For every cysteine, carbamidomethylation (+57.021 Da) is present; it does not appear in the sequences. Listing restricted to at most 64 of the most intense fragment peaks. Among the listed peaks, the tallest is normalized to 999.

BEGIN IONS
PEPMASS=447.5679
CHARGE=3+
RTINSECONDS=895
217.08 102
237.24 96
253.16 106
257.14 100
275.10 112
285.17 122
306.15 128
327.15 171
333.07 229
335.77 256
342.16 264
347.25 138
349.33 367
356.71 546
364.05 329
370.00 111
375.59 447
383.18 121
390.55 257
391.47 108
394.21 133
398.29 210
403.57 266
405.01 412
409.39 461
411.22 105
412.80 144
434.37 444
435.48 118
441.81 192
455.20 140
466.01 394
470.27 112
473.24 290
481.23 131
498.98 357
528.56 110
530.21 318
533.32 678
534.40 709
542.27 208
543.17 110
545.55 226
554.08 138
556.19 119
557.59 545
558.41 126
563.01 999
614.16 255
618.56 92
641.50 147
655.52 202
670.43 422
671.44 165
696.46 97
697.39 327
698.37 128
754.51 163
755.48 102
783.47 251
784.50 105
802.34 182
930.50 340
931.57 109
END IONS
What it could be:
- DTGHFLHVMRK	0.99
Matched intensity: 48%
Bond coverage: 8 of 10
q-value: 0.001
Species: Caenorhabditis elegans
Residues whose order the peaks leave open: M9-K11
Fragment ions: b2 217.08, y2-H2O 285.17, y5²⁺ 335.77, y8³⁺ 356.71, y9³⁺ 375.59, b7²⁺ 405.01, y10³⁺ 409.39, b4 411.22, y3 434.37, y3 13C 435.48, precursor-H2O³⁺ 441.81, y7²⁺ 466.01, y4 533.32, y8²⁺ 534.40, y9²⁺ 563.01, y5 670.43, y5 13C 671.44, y6 783.47, y6 13C 784.50, y7 930.50, y7 13C 931.57

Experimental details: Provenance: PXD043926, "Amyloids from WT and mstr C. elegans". Sample organism: Caenorhabditis elegans. The peptides come from proteins digested with trypsin. Setup: Orbitrap Fusion Lumos, HCD. Fragment tolerance: 0.5 m/z.